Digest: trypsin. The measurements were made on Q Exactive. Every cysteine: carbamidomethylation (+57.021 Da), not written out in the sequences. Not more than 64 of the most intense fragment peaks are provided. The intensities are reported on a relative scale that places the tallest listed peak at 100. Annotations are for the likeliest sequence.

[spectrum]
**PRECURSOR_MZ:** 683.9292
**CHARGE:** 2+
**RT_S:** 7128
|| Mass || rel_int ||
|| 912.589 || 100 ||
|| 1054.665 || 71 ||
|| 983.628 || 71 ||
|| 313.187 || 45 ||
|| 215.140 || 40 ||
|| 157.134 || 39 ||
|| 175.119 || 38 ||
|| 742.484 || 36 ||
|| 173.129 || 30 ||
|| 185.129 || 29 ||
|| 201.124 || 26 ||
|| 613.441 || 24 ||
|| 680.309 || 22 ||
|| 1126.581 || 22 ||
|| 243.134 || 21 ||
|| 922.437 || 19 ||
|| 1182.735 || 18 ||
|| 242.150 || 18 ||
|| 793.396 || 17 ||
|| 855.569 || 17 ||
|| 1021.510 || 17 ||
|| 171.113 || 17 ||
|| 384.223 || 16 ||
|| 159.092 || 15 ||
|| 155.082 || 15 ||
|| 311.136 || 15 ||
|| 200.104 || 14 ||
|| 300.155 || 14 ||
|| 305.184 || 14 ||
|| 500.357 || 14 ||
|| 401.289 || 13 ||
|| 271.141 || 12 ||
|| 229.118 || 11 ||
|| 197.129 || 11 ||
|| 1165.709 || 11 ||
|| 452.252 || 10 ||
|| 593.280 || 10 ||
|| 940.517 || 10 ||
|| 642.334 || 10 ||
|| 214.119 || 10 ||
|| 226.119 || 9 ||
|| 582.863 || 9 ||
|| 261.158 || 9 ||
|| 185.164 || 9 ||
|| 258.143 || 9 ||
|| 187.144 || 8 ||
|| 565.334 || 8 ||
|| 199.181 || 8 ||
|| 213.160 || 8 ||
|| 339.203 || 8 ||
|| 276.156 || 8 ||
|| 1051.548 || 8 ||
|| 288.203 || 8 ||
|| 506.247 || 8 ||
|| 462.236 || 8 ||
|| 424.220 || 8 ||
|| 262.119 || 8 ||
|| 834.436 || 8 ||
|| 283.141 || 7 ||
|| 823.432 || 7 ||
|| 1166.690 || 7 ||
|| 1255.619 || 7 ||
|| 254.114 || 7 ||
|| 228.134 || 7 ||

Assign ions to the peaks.
175.119: y1, 288.203: y2, 401.289: y3, 500.357: y4, 613.441: y5, 742.484: y6, 855.569: y7, 912.589: y8, 983.628: y9, 1054.665: y10, 185.129: b2, 313.187: b3, 384.223: b4, 582.863: y11-H2O++, 157.134: a2, 171.113: int(GL), 185.164: int(IV-CO), 200.104: int(QA), 213.160: int(IV), 215.140: int(LE-CO), 242.150: int(LQ), 243.134: int(LE), 271.141: int(QAA), 300.155: int(GLE)

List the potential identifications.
{"ALQAAGLEIVLIR": "very strong"}

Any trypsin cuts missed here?
Zero missed sites.

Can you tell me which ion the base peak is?
The ion y8 gives the peak at m/z 912.589; it corresponds to the last 8 residues (GLEIVLIR), charge 1+.

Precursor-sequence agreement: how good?
The calculated m/z comes out at 683.9245, for an error of +6.9 ppm.

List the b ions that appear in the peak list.
b2, b3 and b4.